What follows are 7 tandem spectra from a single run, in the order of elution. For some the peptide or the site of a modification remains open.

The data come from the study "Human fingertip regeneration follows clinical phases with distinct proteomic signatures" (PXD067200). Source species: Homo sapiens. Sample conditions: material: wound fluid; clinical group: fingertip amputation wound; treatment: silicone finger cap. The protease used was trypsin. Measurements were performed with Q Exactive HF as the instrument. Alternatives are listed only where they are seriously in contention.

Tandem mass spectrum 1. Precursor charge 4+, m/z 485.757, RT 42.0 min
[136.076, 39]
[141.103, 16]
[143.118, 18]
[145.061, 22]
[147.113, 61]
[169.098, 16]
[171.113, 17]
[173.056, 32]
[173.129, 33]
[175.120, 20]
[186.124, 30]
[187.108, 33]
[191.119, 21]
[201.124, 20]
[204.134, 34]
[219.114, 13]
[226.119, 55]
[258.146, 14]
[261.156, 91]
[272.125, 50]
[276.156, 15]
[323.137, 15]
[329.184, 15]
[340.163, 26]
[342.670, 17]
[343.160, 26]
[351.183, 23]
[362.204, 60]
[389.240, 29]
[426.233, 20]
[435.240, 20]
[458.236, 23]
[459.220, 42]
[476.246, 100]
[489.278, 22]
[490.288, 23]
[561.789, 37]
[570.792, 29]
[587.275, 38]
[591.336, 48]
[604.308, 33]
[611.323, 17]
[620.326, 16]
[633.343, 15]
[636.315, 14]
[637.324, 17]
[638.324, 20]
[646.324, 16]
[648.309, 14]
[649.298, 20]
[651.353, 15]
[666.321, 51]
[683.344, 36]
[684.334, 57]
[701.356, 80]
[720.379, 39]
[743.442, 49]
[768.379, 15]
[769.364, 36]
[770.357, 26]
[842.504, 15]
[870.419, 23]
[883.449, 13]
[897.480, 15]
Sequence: GDVAFVKH(cam)QTVPQNTGGK 0.40; alternatively GDVAFVK(cam)HQTVPQNTGGK 0.30
Same sequence; the site is what is uncertain.
Fragment matches under the best match:
[136.076, 39] (?)
[141.103, 16] (?)
[143.118, 18] (int VA-CO)
[145.061, 22] (a2+)
[147.113, 61] (y1+)
[169.098, 16] (?)
[171.113, 17] (int VA)
[173.056, 32] (b2+)
[173.129, 33] (int TV-CO)
[175.120, 20] (?)
[186.124, 30] (y2-H2O+)
[187.108, 33] (y2-NH3+)
[191.119, 21] (int AF-CO)
[201.124, 20] (int TV)
[204.134, 34] (y2+)
[219.114, 13] (int AF)
[226.119, 55] (int PQ)
[258.146, 14] (?)
[261.156, 91] (y3+)
[272.125, 50] (b3+)
[276.156, 15] (?)
[323.137, 15] (?)
[329.184, 15] (int QTV)
[340.163, 26] (int PQN)
[342.670, 17] (y7-NH3++)
[343.160, 26] (b4+)
[351.183, 23] (y7++)
[362.204, 60] (y4+)
[389.240, 29] (?)
[426.233, 20] (int QTVP)
[435.240, 20] (?)
[458.236, 23] (y5-H2O+)
[459.220, 42] (y5-NH3+)
[476.246, 100] (y5+)
[489.278, 22] (?)
[490.288, 23] (?)
[561.789, 37] (b10-H2O++)
[570.792, 29] (b10++)
[587.275, 38] (y6-NH3+)
[591.336, 48] (?)
[604.308, 33] (y6+)
[611.323, 17] (b11-H2O++)
[620.326, 16] (b11++)
[633.343, 15] (?)
[636.315, 14] (?)
[637.324, 17] (?)
[638.324, 20] (?)
[646.324, 16] (?)
[648.309, 14] (?)
[649.298, 20] (?)
[651.353, 15] (?)
[666.321, 51] (?)
[683.344, 36] (y7-H2O+)
[684.334, 57] (y7-NH3+)
[701.356, 80] (y7+)
[720.379, 39] (?)
[743.442, 49] (?)
[768.379, 15] (?)
[769.364, 36] (?)
[770.357, 26] (?)
[842.504, 15] (?)
[870.419, 23] (?)
[883.449, 13] (?)
[897.480, 15] (?)

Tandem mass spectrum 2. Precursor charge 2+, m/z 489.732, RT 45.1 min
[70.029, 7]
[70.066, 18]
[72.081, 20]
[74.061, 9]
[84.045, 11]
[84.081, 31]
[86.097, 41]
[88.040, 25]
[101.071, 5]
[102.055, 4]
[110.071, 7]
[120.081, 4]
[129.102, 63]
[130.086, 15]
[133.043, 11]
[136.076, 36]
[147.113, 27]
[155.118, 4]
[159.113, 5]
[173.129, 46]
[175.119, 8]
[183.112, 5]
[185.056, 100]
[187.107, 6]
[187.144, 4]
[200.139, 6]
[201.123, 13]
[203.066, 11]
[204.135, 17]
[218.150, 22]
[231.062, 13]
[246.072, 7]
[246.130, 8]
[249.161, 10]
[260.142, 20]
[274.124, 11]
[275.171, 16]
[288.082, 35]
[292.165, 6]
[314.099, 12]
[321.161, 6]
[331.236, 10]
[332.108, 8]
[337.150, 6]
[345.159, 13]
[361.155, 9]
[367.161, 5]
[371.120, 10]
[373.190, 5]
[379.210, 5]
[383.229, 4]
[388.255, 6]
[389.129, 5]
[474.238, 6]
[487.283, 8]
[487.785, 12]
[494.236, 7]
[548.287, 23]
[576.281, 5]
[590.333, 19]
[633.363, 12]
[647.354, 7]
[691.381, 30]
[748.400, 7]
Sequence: (cam)-DDTVC(cam)LAK 0.40; alternatively DD(cam)TVC(cam)LAK 0.20; alternatively D(cam)DTVC(cam)LAK 0.15
Same sequence; the site is what is uncertain.
Fragment matches under the best match:
[70.029, 7] (?)
[70.066, 18] (?)
[72.081, 20] (V immonium)
[74.061, 9] (T immonium)
[84.045, 11] (?)
[84.081, 31] (K-NH3 immonium)
[86.097, 41] (L/I immonium)
[88.040, 25] (D immonium)
[101.071, 5] (?)
[102.055, 4] (?)
[110.071, 7] (?)
[120.081, 4] (?)
[129.102, 63] (y1-H2O+)
[130.086, 15] (y1-NH3+)
[133.043, 11] (C(cam) immonium)
[136.076, 36] (?)
[147.113, 27] (y1+)
[155.118, 4] (?)
[159.113, 5] (?)
[173.129, 46] (?)
[175.119, 8] (?)
[183.112, 5] (?)
[185.056, 100] (?)
[187.107, 6] (?)
[187.144, 4] (?)
[200.139, 6] (y2-H2O+)
[201.123, 13] (y2-NH3+)
[203.066, 11] (?)
[204.135, 17] (?)
[218.150, 22] (y2+)
[231.062, 13] (?)
[246.072, 7] (?)
[246.130, 8] (?)
[249.161, 10] (?)
[260.142, 20] (?)
[274.124, 11] (?)
[275.171, 16] (?)
[288.082, 35] (b2+)
[292.165, 6] (?)
[314.099, 12] (?)
[321.161, 6] (?)
[331.236, 10] (y3+)
[332.108, 8] (?)
[337.150, 6] (?)
[345.159, 13] (int C(cam)LA)
[361.155, 9] (int TVC(cam))
[367.161, 5] (?)
[371.120, 10] (b3-H2O+)
[373.190, 5] (int VC(cam)L)
[379.210, 5] (?)
[383.229, 4] (?)
[388.255, 6] (?)
[389.129, 5] (b3+)
[474.238, 6] (y4-NH3+)
[487.283, 8] (?)
[487.785, 12] (?)
[494.236, 7] (?)
[548.287, 23] (?)
[576.281, 5] (?)
[590.333, 19] (y5+)
[633.363, 12] (?)
[647.354, 7] (?)
[691.381, 30] (y6+)
[748.400, 7] (?)

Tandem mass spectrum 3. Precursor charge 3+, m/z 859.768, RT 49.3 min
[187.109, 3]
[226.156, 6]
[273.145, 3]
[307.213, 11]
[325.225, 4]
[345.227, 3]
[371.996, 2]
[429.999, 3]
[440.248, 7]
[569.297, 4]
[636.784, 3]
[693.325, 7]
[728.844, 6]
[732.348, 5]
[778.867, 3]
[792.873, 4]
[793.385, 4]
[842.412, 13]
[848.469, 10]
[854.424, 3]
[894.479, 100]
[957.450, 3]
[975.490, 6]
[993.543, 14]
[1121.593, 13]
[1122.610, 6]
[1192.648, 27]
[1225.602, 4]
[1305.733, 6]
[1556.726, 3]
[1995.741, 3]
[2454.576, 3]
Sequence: KPVDEYKDC(cam)HLAQVPS(fo)HTVVAR 0.50; alternatively KPVDEYKDC(cam)HLAQVPSHT(fo)VVAR 0.35
Same sequence; the site is what is uncertain.
Fragment matches under the best match:
[187.109, 3] (?)
[226.156, 6] (b2+)
[273.145, 3] (?)
[307.213, 11] (b3-H2O+)
[325.225, 4] (b3+)
[345.227, 3] (y3+)
[371.996, 2] (?)
[429.999, 3] (?)
[440.248, 7] (b4+)
[569.297, 4] (b5+)
[636.784, 3] (b10++)
[693.325, 7] (b11++)
[728.844, 6] (b12++)
[732.348, 5] (b6+)
[778.867, 3] (?)
[792.873, 4] (b13++)
[793.385, 4] (y14-NH3++)
[842.412, 13] (b14++)
[848.469, 10] (?)
[854.424, 3] (?)
[894.479, 100] (y8+)
[957.450, 3] (b8-H2O+)
[975.490, 6] (b8+)
[993.543, 14] (y9+)
[1121.593, 13] (y10+)
[1122.610, 6] (?)
[1192.648, 27] (y11+)
[1225.602, 4] (?)
[1305.733, 6] (y12+)
[1556.726, 3] (?)
[1995.741, 3] (?)
[2454.576, 3] (?)

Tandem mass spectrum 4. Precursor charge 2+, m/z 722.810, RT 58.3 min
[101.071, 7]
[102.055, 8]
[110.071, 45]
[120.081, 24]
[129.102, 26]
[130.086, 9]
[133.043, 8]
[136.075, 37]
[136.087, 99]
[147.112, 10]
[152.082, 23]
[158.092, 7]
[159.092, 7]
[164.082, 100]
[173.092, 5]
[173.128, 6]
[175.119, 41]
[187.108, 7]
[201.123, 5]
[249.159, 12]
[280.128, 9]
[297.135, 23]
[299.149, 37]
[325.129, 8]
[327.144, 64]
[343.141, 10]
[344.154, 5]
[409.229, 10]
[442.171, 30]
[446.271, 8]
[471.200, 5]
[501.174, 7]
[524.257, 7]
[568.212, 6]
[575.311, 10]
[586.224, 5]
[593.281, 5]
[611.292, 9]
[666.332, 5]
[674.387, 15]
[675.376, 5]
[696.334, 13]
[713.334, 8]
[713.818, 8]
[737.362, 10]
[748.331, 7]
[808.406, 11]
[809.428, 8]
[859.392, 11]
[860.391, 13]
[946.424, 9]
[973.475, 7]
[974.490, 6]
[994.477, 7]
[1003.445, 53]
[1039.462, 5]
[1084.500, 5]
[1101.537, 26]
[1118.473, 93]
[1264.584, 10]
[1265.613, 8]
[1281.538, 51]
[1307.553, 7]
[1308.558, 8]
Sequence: (+26)-HYDGSYSTFGER 0.85
Matched intensity: 64% | Cleavages seen: 7 of 11
Fragment matches:
[101.071, 7] (?)
[102.055, 8] (E immonium)
[110.071, 45] (H immonium)
[120.081, 24] (F immonium)
[129.102, 26] (?)
[130.086, 9] (?)
[133.043, 8] (?)
[136.075, 37] (Y immonium)
[136.087, 99] (a1+)
[147.112, 10] (?)
[152.082, 23] (?)
[158.092, 7] (y1-NH3+)
[159.092, 7] (?)
[164.082, 100] (b1+)
[173.092, 5] (?)
[173.128, 6] (?)
[175.119, 41] (y1+)
[187.108, 7] (?)
[201.123, 5] (?)
[249.159, 12] (?)
[280.128, 9] (?)
[297.135, 23] (?)
[299.149, 37] (a2+)
[325.129, 8] (?)
[327.144, 64] (b2+)
[343.141, 10] (?)
[344.154, 5] (y3-NH3+)
[409.229, 10] (?)
[442.171, 30] (b3+)
[446.271, 8] (?)
[471.200, 5] (?)
[501.174, 7] (?)
[524.257, 7] (?)
[568.212, 6] (b5-H2O+)
[575.311, 10] (?)
[586.224, 5] (b5+)
[593.281, 5] (?)
[611.292, 9] (?)
[666.332, 5] (?)
[674.387, 15] (?)
[675.376, 5] (?)
[696.334, 13] (y6+)
[713.334, 8] (?)
[713.818, 8] (?)
[737.362, 10] (?)
[748.331, 7] (?)
[808.406, 11] (?)
[809.428, 8] (?)
[859.392, 11] (y7+)
[860.391, 13] (?)
[946.424, 9] (y8+)
[973.475, 7] (?)
[974.490, 6] (?)
[994.477, 7] (?)
[1003.445, 53] (y9+)
[1039.462, 5] (?)
[1084.500, 5] (?)
[1101.537, 26] (?)
[1118.473, 93] (y10+)
[1264.584, 10] (?)
[1265.613, 8] (?)
[1281.538, 51] (y11+)
[1307.553, 7] (?)
[1308.558, 8] (?)

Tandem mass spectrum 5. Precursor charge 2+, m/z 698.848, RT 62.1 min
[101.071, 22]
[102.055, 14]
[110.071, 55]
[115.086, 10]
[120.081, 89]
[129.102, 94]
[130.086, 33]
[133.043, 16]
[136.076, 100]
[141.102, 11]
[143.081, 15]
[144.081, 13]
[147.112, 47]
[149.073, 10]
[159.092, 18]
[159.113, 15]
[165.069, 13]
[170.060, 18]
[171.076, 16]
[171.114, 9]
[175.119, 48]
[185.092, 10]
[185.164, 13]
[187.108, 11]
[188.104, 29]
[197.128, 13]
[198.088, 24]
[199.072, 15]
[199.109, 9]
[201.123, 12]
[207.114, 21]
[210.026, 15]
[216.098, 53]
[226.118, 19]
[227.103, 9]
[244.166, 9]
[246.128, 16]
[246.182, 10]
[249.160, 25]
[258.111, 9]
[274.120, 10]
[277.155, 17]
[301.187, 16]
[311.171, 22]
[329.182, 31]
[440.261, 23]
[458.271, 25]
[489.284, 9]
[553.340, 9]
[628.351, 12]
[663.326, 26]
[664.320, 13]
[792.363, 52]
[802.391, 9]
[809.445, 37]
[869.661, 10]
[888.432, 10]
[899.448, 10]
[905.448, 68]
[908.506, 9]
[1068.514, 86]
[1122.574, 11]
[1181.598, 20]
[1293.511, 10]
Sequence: NTLYLQM(ox)NS(fo)LR 0.85
Formula: C59H97N17O20S | Matched intensity: 40% | Cleavages seen: 6 of 10
Fragment matches:
[101.071, 22] (Q immonium)
[102.055, 14] (?)
[110.071, 55] (?)
[115.086, 10] (?)
[120.081, 89] (?)
[129.102, 94] (?)
[130.086, 33] (?)
[133.043, 16] (?)
[136.076, 100] (Y immonium)
[141.102, 11] (?)
[143.081, 15] (?)
[144.081, 13] (?)
[147.112, 47] (?)
[149.073, 10] (?)
[159.092, 18] (?)
[159.113, 15] (?)
[165.069, 13] (?)
[170.060, 18] (?)
[171.076, 16] (?)
[171.114, 9] (?)
[175.119, 48] (y1+)
[185.092, 10] (?)
[185.164, 13] (?)
[187.108, 11] (?)
[188.104, 29] (a2+)
[197.128, 13] (?)
[198.088, 24] (b2-H2O+)
[199.072, 15] (b2-NH3+)
[199.109, 9] (?)
[201.123, 12] (?)
[207.114, 21] (?)
[210.026, 15] (?)
[216.098, 53] (b2+)
[226.118, 19] (?)
[227.103, 9] (?)
[244.166, 9] (?)
[246.128, 16] (?)
[246.182, 10] (?)
[249.160, 25] (?)
[258.111, 9] (?)
[274.120, 10] (?)
[277.155, 17] (?)
[301.187, 16] (a3+)
[311.171, 22] (b3-H2O+)
[329.182, 31] (b3+)
[440.261, 23] (?)
[458.271, 25] (?)
[489.284, 9] (?)
[553.340, 9] (?)
[628.351, 12] (?)
[663.326, 26] (?)
[664.320, 13] (y5+)
[792.363, 52] (y6+)
[802.391, 9] (?)
[809.445, 37] (?)
[869.661, 10] (?)
[888.432, 10] (y7-NH3+)
[899.448, 10] (?)
[905.448, 68] (y7+)
[908.506, 9] (?)
[1068.514, 86] (y8+)
[1122.574, 11] (?)
[1181.598, 20] (y9+)
[1293.511, 10] (?)

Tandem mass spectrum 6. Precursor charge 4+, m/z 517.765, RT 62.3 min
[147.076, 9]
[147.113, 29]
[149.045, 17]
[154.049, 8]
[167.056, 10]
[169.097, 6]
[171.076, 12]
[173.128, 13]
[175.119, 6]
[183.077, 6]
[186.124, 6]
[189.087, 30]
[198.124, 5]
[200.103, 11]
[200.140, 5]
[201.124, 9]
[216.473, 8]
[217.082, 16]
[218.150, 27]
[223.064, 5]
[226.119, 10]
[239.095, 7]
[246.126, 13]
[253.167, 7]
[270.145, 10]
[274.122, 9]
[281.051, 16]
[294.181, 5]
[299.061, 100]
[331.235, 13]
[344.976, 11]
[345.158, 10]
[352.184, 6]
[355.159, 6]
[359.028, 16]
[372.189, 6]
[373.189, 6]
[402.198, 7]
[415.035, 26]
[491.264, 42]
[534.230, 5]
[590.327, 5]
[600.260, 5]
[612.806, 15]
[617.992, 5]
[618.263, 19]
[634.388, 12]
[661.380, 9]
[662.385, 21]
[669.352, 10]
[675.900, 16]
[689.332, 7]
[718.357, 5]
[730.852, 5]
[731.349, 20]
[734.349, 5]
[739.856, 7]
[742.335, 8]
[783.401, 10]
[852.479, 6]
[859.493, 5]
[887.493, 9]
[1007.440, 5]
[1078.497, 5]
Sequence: SETK(cam)DLLFRDDTVC(cam)LAK 0.55; alternatively (cam)-SETKDLLFRDDTVC(cam)LAK 0.10; alternatively SETKD(cam)LLFRDDTVC(cam)LAK 0.05
Same sequence; the site is what is uncertain.
Fragment matches under the best match:
[147.076, 9] (?)
[147.113, 29] (y1+)
[149.045, 17] (?)
[154.049, 8] (?)
[167.056, 10] (?)
[169.097, 6] (?)
[171.076, 12] (?)
[173.128, 13] (?)
[175.119, 6] (?)
[183.077, 6] (?)
[186.124, 6] (?)
[189.087, 30] (a2+)
[198.124, 5] (?)
[200.103, 11] (?)
[200.140, 5] (y2-H2O+)
[201.124, 9] (y2-NH3+)
[216.473, 8] (?)
[217.082, 16] (b2+)
[218.150, 27] (y2+)
[223.064, 5] (?)
[226.119, 10] (?)
[239.095, 7] (?)
[246.126, 13] (?)
[253.167, 7] (?)
[270.145, 10] (?)
[274.122, 9] (?)
[281.051, 16] (?)
[294.181, 5] (?)
[299.061, 100] (?)
[331.235, 13] (y3+)
[344.976, 11] (?)
[345.158, 10] (int C(cam)LA)
[352.184, 6] (?)
[355.159, 6] (?)
[359.028, 16] (?)
[372.189, 6] (?)
[373.189, 6] (int VC(cam)L)
[402.198, 7] (int TK(cam)D)
[415.035, 26] (?)
[491.264, 42] (y4+)
[534.230, 5] (int FRDD)
[590.327, 5] (y5+)
[600.260, 5] (b5-H2O+)
[612.806, 15] (y10++)
[617.992, 5] (y15+++)
[618.263, 19] (b5+)
[634.388, 12] (?)
[661.380, 9] (?)
[662.385, 21] (?)
[669.352, 10] (y11++)
[675.900, 16] (?)
[689.332, 7] (b11++)
[718.357, 5] (?)
[730.852, 5] (b12-H2O++)
[731.349, 20] (b6+)
[734.349, 5] (?)
[739.856, 7] (b12++)
[742.335, 8] (?)
[783.401, 10] (y13++)
[852.479, 6] (?)
[859.493, 5] (?)
[887.493, 9] (?)
[1007.440, 5] (?)
[1078.497, 5] (?)

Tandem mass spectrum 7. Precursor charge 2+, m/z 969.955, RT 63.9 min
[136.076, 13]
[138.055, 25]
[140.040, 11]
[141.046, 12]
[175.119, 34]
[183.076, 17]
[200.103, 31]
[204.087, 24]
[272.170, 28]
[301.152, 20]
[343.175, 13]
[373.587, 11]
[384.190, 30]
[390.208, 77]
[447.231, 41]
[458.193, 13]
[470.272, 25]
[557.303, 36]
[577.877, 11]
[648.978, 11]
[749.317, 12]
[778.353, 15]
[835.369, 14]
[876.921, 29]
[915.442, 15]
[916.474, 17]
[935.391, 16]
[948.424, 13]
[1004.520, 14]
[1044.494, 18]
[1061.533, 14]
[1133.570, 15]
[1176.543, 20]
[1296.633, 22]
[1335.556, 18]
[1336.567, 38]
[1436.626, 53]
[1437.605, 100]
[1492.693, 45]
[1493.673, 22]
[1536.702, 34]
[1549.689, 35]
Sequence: ADRD(cam)QYELLC(cam)LDNTR 0.60; alternatively ADRDQYE(cam)LLC(cam)LDNTR 0.10
Same sequence; the site is what is uncertain.
Fragment matches under the best match:
[136.076, 13] (Y immonium)
[138.055, 25] (?)
[140.040, 11] (?)
[141.046, 12] (?)
[175.119, 34] (y1+)
[183.076, 17] (?)
[200.103, 31] (?)
[204.087, 24] (?)
[272.170, 28] (?)
[301.152, 20] (?)
[343.175, 13] (b3+)
[373.587, 11] (?)
[384.190, 30] (?)
[390.208, 77] (y3+)
[447.231, 41] (?)
[458.193, 13] (?)
[470.272, 25] (?)
[557.303, 36] (?)
[577.877, 11] (?)
[648.978, 11] (?)
[749.317, 12] (?)
[778.353, 15] (y6+)
[835.369, 14] (?)
[876.921, 29] (y13++)
[915.442, 15] (?)
[916.474, 17] (?)
[935.391, 16] (b7+)
[948.424, 13] (?)
[1004.520, 14] (y8+)
[1044.494, 18] (?)
[1061.533, 14] (?)
[1133.570, 15] (y9+)
[1176.543, 20] (?)
[1296.633, 22] (y10+)
[1335.556, 18] (?)
[1336.567, 38] (?)
[1436.626, 53] (?)
[1437.605, 100] (?)
[1492.693, 45] (?)
[1493.673, 22] (?)
[1536.702, 34] (?)
[1549.689, 35] (b12+)